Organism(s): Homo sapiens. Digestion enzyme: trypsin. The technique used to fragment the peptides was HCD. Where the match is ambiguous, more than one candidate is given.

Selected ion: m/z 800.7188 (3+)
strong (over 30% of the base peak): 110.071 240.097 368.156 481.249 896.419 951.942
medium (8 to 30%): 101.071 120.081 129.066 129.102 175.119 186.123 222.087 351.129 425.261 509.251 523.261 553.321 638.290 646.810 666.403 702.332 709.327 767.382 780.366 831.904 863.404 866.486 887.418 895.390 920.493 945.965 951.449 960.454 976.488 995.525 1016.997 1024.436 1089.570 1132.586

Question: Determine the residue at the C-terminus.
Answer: R, arginine.

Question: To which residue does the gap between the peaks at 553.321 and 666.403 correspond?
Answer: The match is leucine or isoleucine (L/I): gap 113.082, residue mass 113.084.

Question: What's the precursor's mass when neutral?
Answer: First m/z − 1.00728, then × 3: 2399.135 Da.

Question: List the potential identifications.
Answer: [-17.0265]-QQQLQEELQC[+57.0215]HEAELQHLR (99%)

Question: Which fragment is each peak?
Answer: 175.119 y1, 425.261 y3, 553.321 y4, 666.403 y5, 866.486 y7, 995.525 y8, 1132.586 y9, 646.810 y10^2, 767.382 y12^2, 831.904 y13^2, 896.419 y14^2, 960.454 y15^2, 1016.997 y16^2, 240.097 b2, 368.156 b3, 702.332 y11-NH3^2, 887.418 y14-H2O^2, 951.449 y15-H2O^2, 951.942 y15-NH3^2, 222.087 b2-H2O, 351.129 b3-NH3, 101.071 imm(Q), 110.071 imm(H)

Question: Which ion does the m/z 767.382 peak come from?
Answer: You are looking at y12^2 at m/z 767.382, which corresponds to the last 12 residues (LQCHEAELQHLR), charge 2+.